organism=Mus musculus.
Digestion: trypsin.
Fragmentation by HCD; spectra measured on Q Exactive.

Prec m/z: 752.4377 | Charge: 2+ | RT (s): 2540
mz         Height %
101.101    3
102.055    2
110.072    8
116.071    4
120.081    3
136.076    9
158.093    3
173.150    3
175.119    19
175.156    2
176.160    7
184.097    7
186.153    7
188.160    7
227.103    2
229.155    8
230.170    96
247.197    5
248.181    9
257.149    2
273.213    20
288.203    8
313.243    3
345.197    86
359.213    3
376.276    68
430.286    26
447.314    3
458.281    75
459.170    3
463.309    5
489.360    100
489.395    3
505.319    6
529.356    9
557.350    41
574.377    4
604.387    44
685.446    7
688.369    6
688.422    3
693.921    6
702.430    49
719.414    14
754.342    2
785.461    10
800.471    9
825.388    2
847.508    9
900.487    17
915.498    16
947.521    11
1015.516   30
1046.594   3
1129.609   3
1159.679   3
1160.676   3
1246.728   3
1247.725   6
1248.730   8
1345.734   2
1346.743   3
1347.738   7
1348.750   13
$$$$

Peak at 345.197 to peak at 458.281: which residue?
The spacing of 113.084 matches leucine or isoleucine (L/I), whose residue mass is 113.084.

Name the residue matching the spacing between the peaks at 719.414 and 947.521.
The residue mass of lysine (K) with succinylation is 228.111, which matches the gap of 228.107.

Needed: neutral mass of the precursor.
Using (m/z − 1.00728) × 2, the mass is 1502.861 Da.

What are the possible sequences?
[+229.1629]-DLVK[+100.0160]DDIK[+229.1629]
Chance of being right: 0.90

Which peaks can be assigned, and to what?
230.17	whole tag
345.20	b1
376.28	y1
430.29	a2
458.28	b2
459.17	internal K[+100.0160]DD
489.36	y2
529.36	a3
557.35	b3
604.39	y3
719.41	y4
785.46	b4
900.49	b5
947.52	y5
1015.52	b6
1046.59	y6
1159.68	y7
1160.68	y7+i

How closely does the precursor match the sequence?
Error in ppm: +0.7 (calculated m/z 752.4372).

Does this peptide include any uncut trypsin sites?
Missed sites: 0.

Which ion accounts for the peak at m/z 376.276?
The peak at m/z 376.276 comes from y1, that is, the last residue (K), charge 1+.